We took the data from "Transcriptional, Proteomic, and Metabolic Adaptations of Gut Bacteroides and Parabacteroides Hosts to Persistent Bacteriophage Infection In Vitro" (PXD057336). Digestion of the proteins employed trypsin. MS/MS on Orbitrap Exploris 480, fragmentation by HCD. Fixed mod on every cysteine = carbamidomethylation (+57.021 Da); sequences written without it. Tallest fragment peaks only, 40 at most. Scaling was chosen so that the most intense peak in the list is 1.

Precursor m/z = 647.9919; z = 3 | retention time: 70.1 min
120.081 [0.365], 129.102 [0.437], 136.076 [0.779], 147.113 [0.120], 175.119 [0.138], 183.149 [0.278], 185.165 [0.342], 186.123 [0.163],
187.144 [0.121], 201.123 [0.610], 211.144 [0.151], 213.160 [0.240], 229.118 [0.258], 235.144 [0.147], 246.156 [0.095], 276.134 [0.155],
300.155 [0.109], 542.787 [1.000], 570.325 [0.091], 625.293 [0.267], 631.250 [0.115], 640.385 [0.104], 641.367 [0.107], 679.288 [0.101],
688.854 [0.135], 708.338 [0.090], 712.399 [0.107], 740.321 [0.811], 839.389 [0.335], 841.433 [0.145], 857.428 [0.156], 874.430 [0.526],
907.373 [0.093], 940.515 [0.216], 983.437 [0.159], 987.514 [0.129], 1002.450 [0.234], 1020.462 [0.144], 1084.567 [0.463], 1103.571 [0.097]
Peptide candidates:
1. DLAAGKIDGVYVN(deam)SEYAR [99%]
Mods: deamidation on N13; Share of listed intensity explained: 44%; Bonds covered: 9 of 17; Precursor neutral mass: 1940.954 Da; Residues the ladder does not order: D1-L2, A4-G9, S14-Y16
Peak annotations: 740.32 [y6] | 136.08 [Y immonium] | 201.12 [a2] | 839.39 [y7] | 625.29 [y5] | 229.12 [b2] | 1002.45 [y8] | 940.52 [b10] | 186.12 [internal GK] | 857.43 [y16^2] | 841.43 [b9] | 175.12 [y1] | 300.16 [b3] | 1103.57 [b11] | 246.16 [y2]